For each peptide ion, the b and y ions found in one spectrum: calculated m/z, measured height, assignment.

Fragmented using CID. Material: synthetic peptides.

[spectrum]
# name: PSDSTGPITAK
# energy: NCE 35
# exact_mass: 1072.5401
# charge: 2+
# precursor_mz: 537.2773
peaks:
185.092 189 (b2)
218.150 84 (y2)
265.171 4 (y5²⁺)
300.119 389 (b3)
319.198 306 (y3)
344.205 2 (y7²⁺)
387.151 203 (b4)
432.282 19 (y4)
445.235 4 (y9²⁺)
488.199 118 (b5)
529.334 156 (y5)
545.220 42 (b6)
586.356 816 (y6)
642.273 8 (b7)
687.404 553 (y7)
755.357 113 (b8)
774.436 563 (y8)
856.405 65 (b9)
889.463 1000 (y9)
927.442 67 (b10)
976.495 803 (y10)

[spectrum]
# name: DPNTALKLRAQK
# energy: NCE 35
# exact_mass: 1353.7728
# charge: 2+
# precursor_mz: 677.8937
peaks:
275.171 2 (y2)
327.130 6 (b3)
346.208 6 (y3)
372.248 5 (y6²⁺)
427.243 3 (b8²⁺)
428.178 8 (b4)
464.309 6 (y8²⁺)
499.215 17 (b5)
502.310 25 (y4)
505.293 5 (b9²⁺)
514.832 21 (y9²⁺)
571.854 44 (y10²⁺)
604.841 34 (b11²⁺)
612.299 50 (b6)
615.394 66 (y5)
620.380 1000 (y11²⁺)
743.489 32 (y6)
853.478 15 (b8)
856.573 37 (y7)
927.610 23 (y8)
1009.579 7 (b9)
1028.657 12 (y9)
1080.616 12 (b10)
1142.700 5 (y10)
1208.675 14 (b11)

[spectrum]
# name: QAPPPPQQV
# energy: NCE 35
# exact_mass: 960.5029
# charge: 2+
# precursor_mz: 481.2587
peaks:
200.103 106 (b2)
246.145 544 (y2)
297.156 218 (b3)
374.203 104 (y3)
394.208 697 (b4)
471.256 1000 (y4)
491.261 297 (b5)
568.309 697 (y5)
588.314 59 (b6)
665.362 226 (y6)
716.373 913 (b7)
762.414 259 (y7)
833.452 20 (y8)
844.431 118 (b8)

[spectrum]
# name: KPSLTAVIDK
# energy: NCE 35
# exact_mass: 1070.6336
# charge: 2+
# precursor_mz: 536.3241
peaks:
226.155 64 (b2)
262.140 65 (y2)
264.163 1 (b5²⁺)
273.168 14 (y5²⁺)
313.187 5 (b3)
349.216 5 (b7²⁺)
375.224 35 (y3)
380.234 9 (y7²⁺)
423.750 36 (y8²⁺)
426.271 39 (b4)
463.271 50 (b9²⁺)
472.277 230 (y9²⁺)
474.292 41 (y4)
527.319 1000 (b5)
545.329 23 (y5)
598.356 26 (b6)
646.377 85 (y6)
697.424 69 (b7)
759.461 44 (y7)
810.508 169 (b8)
846.493 110 (y8)
925.535 208 (b9)
943.546 236 (y9)

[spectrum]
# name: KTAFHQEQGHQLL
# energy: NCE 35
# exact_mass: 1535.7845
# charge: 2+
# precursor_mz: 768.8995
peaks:
230.150 3 (b2)
245.186 1 (y2)
301.187 3 (b3)
348.195 1 (y6²⁺)
357.190 3 (b6²⁺)
373.245 18 (y3)
448.255 21 (b4)
476.746 4 (y8²⁺)
485.741 4 (b8²⁺)
510.303 29 (y4)
514.251 3 (b9²⁺)
545.275 11 (y9²⁺)
567.325 80 (y5)
582.781 124 (b10²⁺)
585.314 90 (b5)
618.810 10 (y10²⁺)
646.810 723 (b11²⁺)
654.328 43 (y11²⁺)
695.383 160 (y6)
703.352 1000 (b12²⁺)
704.852 184 (y12²⁺)
713.373 53 (b6)
824.426 55 (y7)
842.416 94 (b7)
952.485 50 (y8)
970.474 83 (b8)
1027.496 47 (b9)
1089.544 90 (y9)
1164.554 146 (b10)
1236.612 32 (y10)
1292.613 4 (b11)
1307.649 23 (y11)
1405.697 1 (b12)
1408.697 8 (y12)

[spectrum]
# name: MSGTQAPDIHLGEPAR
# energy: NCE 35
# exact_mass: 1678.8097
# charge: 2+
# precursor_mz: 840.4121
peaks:
246.156 3 (y2)
276.101 29 (b3)
343.209 130 (y3)
377.149 13 (b4)
472.251 19 (y4)
504.267 5 (y9²⁺)
505.208 28 (b5)
529.273 189 (y5)
576.245 76 (b6)
576.279 76 (b11²⁺)
588.312 28 (y11²⁺)
604.790 1 (b12²⁺)
642.357 128 (y6)
652.341 25 (y12²⁺)
669.311 5 (b13²⁺)
673.297 8 (b7)
702.865 85 (y13²⁺)
717.838 8 (b14²⁺)
731.376 86 (y14²⁺)
753.356 12 (b15²⁺)
774.892 69 (y15²⁺)
779.416 243 (y7)
788.324 83 (b8)
892.500 274 (y8)
901.408 56 (b9)
1007.527 30 (y9)
1038.467 105 (b10)
1104.580 1000 (y10)
1151.551 155 (b11)
1175.617 294 (y11)
1208.573 39 (b12)
1303.675 49 (y12)
1337.615 186 (b13)
1404.723 25 (y13)
1434.668 4 (b14)
1461.745 4 (y14)
1505.705 21 (b15)
1548.776 1 (y15)

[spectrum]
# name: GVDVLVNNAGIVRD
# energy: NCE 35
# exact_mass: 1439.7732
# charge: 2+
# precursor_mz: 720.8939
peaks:
272.124 67 (b3)
290.146 312 (y2)
371.193 136 (b4)
389.214 439 (y3)
479.259 9 (y9²⁺)
484.277 283 (b5)
502.298 143 (y4)
535.801 31 (y10²⁺)
559.320 408 (y5)
583.345 391 (b6)
585.336 68 (y11²⁺)
630.357 251 (y6)
642.849 78 (y12²⁺)
654.375 1000 (b13²⁺)
692.383 97 (y13²⁺)
697.388 110 (b7)
744.400 243 (y7)
811.431 88 (b8)
858.443 805 (y8)
882.468 166 (b9)
939.489 83 (b10)
957.511 669 (y9)
1052.573 321 (b11)
1070.595 278 (y10)
1151.642 365 (b12)
1169.664 22 (y11)
1284.691 14 (y12)
1307.743 6 (b13)

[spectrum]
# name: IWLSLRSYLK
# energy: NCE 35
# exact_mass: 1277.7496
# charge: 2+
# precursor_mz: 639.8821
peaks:
260.197 57 (y2)
300.171 367 (b2)
385.240 2 (b6²⁺)
390.242 2 (y6²⁺)
413.255 49 (b3)
423.260 25 (y3)
433.758 15 (y7²⁺)
490.300 205 (y8²⁺)
500.287 22 (b4)
510.287 119 (b8²⁺)
510.292 119 (y4)
566.829 28 (b9²⁺)
583.340 713 (y9²⁺)
613.371 24 (b5)
666.393 109 (y5)
769.472 96 (b6)
779.477 125 (y6)
856.504 46 (b7)
866.509 628 (y7)
979.594 1000 (y8)
1019.567 286 (b8)
1132.651 525 (b9)
1165.673 54 (y9)

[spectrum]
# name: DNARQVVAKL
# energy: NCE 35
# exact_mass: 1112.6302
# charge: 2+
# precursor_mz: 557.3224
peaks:
230.077 16 (b2)
260.197 161 (y2)
265.189 3 (y5²⁺)
293.141 9 (b5²⁺)
301.114 8 (b3)
329.218 12 (y6²⁺)
331.234 141 (y3)
342.675 15 (b6²⁺)
392.209 30 (b7²⁺)
407.269 8 (y7²⁺)
430.302 55 (y4)
457.215 42 (b4)
491.775 315 (b9²⁺)
499.809 1000 (y9²⁺)
529.371 123 (y5)
585.274 36 (b5)
657.429 19 (y6)
684.342 201 (b6)
783.411 663 (b7)
813.531 12 (y7)
854.448 950 (b8)
884.568 13 (y8)
982.543 38 (b9)
998.611 2 (y9)

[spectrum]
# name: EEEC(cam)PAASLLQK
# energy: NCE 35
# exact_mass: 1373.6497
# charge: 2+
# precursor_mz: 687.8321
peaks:
259.092 15 (b2)
275.171 22 (y2)
330.208 3 (y6²⁺)
388.135 89 (b3)
388.255 89 (y3)
414.253 36 (y8²⁺)
494.268 117 (y9²⁺)
501.340 96 (y4)
548.166 70 (b4)
558.790 84 (y10²⁺)
588.372 464 (y5)
623.311 7 (y11²⁺)
645.218 5 (b5)
659.409 300 (y6)
716.256 18 (b6)
730.446 29 (y7)
787.293 76 (b7)
827.499 1000 (y8)
874.325 19 (b8)
987.409 142 (b9)
987.529 142 (y9)
1100.493 21 (b10)
1116.572 64 (y10)
1228.551 56 (b11)

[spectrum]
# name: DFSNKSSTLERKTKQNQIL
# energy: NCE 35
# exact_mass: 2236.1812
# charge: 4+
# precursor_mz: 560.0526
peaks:
245.186 15 (y2)
263.103 57 (b2)
340.156 5 (b6²⁺)
350.135 9 (b3)
372.224 1 (y6²⁺)
373.245 1 (y3)
422.542 1 (b11³⁺)
434.196 2 (b8²⁺)
457.609 1 (y11³⁺)
464.178 4 (b4)
465.241 5 (b12³⁺)
487.287 23 (y4)
490.738 21 (b9²⁺)
491.291 21 (y12³⁺)
498.923 40 (b13³⁺)
520.302 667 (y13³⁺)
541.621 31 (b14³⁺)
549.313 55 (y14³⁺)
555.259 1 (b10²⁺)
564.846 6 (y9²⁺)
584.308 15 (b15³⁺)
592.011 24 (y15³⁺)
592.273 24 (b5)
615.346 559 (y5)
622.322 26 (b16³⁺)
629.367 15 (y10²⁺)
630.025 56 (y16³⁺)
633.310 6 (b11²⁺)
659.036 366 (y17³⁺)
665.008 331 (b17³⁺)
679.305 10 (b6)
685.909 62 (y11²⁺)
697.357 171 (b12²⁺)
702.703 1000 (b18³⁺)
708.059 10 (y18³⁺)
736.433 30 (y12²⁺)
743.441 4 (y6)
747.881 10 (b13²⁺)
766.337 12 (b7)
811.928 8 (b14²⁺)
823.465 18 (y14²⁺)
844.489 4 (y7)
867.384 7 (b8)
875.958 4 (b15²⁺)
887.513 8 (y15²⁺)
932.979 1 (b16²⁺)
944.534 1 (y16²⁺)
972.584 1 (y8)
980.468 1 (b9)
988.050 2 (y17²⁺)
1061.584 1 (y18²⁺)
1109.511 5 (b10)
1128.685 1 (y9)